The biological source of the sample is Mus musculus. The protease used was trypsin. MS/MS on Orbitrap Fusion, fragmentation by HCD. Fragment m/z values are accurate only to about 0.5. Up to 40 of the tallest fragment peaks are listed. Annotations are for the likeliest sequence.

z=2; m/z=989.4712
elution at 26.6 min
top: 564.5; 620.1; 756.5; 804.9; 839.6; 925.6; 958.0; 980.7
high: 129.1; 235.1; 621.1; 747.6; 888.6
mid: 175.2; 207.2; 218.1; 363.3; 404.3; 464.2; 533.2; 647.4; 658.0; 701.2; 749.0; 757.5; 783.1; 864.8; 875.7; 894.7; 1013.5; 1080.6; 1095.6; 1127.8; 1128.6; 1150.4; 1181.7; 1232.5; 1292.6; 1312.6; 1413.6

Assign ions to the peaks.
{"b2": 129.1, "y2": 218.1, "b4": 363.3, "y4": 404.3, "b5": 464.2, "y5": 533.2, "y7": 747.6, "y14-H2O++": 749.0, "y17++": 925.6, "precursor-H2O++": 980.7, "y10": 1080.6, "y11": 1181.7, "y12": 1312.6, "y13": 1413.6}

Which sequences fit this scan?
{"GAPHTTTMTTTMTLEGEAK": "99%"}